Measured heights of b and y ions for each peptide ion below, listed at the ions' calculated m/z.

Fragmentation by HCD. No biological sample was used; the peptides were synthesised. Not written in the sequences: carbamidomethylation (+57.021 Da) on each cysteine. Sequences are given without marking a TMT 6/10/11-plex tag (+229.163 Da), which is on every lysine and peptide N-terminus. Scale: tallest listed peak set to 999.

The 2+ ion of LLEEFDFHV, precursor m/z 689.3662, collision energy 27
[255.145,699] (y2)
[343.254,80] (b1)
[402.214,480] (y3)
[456.338,40] (b2)
[517.241,40] (y4)
[585.381,70] (b3)
[630.827,999] (b8++)
[664.309,40] (y5)
[714.424,160] (b4)
[793.352,20] (y6)
[861.492,60] (b5)
[922.394,10] (y7)
[976.519,789] (b6)
[1035.478,30] (y8)
[1123.587,709] (b7)

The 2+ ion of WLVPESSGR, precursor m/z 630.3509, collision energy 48
[175.119,450] (y1)
[232.140,110] (y2)
[319.172,80] (y3)
[406.204,460] (y4)
[416.250,999] (b1)
[529.334,899] (b2)
[535.247,40] (y5)
[628.402,450] (b3)
[632.300,440] (y6)
[731.368,120] (y7)
[844.452,110] (y8)
[854.497,30] (b5)
[1085.583,40] (b8)

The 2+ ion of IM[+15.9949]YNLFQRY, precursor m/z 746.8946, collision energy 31
[182.081,95] (y1)
[338.182,143] (y2)
[343.254,999] (b1)
[466.241,127] (y3)
[490.290,190] (b2)
[613.309,190] (y4)
[653.353,111] (b3)
[656.358,428] (b8++)
[726.393,190] (y5)
[767.396,491] (b4)
[840.436,333] (y6)
[880.480,698] (b5)
[1003.500,571] (y7)
[1027.548,412] (b6)
[1150.535,365] (y8)
[1155.607,206] (b7)

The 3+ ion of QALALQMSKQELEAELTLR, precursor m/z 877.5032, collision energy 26
[175.119,569] (y1)
[358.229,639] (b1)
[389.251,120] (y3)
[429.266,390] (b2)
[502.335,519] (y4)
[542.350,400] (b3)
[613.387,440] (b4)
[631.377,80] (y5)
[702.414,470] (y6)
[715.434,460] (b9++)
[726.471,320] (b5)
[779.463,350] (b10++)
[779.954,410] (y11++)
[831.457,200] (y7)
[843.984,639] (b11++)
[854.530,250] (b6)
[888.990,250] (y13++)
[900.526,390] (b12++)
[944.541,390] (y8)
[953.019,350] (y14++)
[965.048,749] (b13++)
[985.570,120] (b7)
[1000.566,360] (b14++)
[1009.561,340] (y15++)
[1045.080,549] (y16++)
[1065.088,989] (b15++)
[1073.584,260] (y9)
[1101.622,529] (y17++)
[1121.630,360] (b16++)
[1137.141,999] (y18++)
[1172.153,340] (b17++)
[1201.642,899] (y10)
[1228.695,260] (b18++)
[1645.932,120] (y12)

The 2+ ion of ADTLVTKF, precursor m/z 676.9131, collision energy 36
[301.207,270] (b1)
[416.234,999] (b2)
[517.282,480] (b3)
[523.344,340] (y2)
[594.374,579] (b7++)
[624.392,799] (y3)
[630.366,899] (b4)
[723.460,519] (y4)
[729.434,889] (b5)
[830.482,290] (b6)
[836.544,260] (y5)
[937.592,619] (y6)
[1052.619,320] (y7)

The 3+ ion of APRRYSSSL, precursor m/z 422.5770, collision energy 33
[132.102,999] (y1)
[219.134,500] (y2)
[277.684,166] (b3++)
[301.207,166] (b1)
[355.735,250] (b4++)
[480.782,83] (b6++)
[483.262,166] (y8++)
[524.298,83] (b7++)
[567.815,166] (b8++)